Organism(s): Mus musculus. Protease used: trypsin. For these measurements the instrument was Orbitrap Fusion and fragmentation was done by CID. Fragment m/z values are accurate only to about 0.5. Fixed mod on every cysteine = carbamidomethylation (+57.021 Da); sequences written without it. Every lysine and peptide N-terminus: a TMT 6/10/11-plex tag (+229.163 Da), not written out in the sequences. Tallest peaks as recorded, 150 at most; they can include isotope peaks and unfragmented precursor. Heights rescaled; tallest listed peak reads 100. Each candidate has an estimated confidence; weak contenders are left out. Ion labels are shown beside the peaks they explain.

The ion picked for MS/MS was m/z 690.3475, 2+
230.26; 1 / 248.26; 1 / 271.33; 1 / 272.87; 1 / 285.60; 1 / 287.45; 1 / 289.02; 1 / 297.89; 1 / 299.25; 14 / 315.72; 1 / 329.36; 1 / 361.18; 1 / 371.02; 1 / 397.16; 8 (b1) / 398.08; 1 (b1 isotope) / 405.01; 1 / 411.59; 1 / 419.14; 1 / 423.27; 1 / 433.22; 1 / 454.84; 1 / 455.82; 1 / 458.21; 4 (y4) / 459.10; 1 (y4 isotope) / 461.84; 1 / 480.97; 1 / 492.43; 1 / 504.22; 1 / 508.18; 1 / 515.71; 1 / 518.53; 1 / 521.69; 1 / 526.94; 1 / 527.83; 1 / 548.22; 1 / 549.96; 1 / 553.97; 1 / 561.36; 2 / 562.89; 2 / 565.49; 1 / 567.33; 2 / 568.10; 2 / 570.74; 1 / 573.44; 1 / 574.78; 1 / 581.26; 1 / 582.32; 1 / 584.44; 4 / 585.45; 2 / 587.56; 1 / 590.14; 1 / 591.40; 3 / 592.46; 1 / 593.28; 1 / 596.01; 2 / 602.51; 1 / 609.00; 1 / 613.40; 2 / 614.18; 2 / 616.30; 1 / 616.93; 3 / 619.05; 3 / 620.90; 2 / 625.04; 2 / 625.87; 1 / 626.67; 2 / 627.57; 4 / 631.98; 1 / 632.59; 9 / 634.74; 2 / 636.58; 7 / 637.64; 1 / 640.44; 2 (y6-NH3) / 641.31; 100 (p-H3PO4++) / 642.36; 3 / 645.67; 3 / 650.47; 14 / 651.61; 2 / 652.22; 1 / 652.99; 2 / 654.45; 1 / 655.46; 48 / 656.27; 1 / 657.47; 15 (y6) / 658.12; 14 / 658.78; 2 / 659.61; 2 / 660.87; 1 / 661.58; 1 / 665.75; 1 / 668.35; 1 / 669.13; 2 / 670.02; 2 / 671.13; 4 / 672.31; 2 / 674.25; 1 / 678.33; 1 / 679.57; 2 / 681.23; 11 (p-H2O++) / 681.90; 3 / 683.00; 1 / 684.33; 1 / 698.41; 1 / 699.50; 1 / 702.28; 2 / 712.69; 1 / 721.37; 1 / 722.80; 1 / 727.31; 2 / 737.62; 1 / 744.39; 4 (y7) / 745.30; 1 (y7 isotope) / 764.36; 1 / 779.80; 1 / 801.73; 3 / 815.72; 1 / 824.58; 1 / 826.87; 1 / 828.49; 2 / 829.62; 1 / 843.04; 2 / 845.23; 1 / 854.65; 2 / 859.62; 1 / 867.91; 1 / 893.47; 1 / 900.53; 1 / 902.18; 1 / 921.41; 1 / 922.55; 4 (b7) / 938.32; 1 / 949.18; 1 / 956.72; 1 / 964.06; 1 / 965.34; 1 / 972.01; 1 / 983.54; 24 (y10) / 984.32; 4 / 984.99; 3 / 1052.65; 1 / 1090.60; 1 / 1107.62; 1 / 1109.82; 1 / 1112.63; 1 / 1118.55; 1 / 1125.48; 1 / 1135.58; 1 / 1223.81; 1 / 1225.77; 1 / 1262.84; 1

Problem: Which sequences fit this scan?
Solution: S[+79.9663]PAASQAPVSR [high]

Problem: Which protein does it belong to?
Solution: Phosphodiesterase (Pde4b, B1AWC9), residues 197 to 207.

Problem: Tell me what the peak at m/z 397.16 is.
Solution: m/z 397.16 is identified as b1, representing the first residue (S), charge 1+.

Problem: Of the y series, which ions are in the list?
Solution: y4, y6, y7 and y10.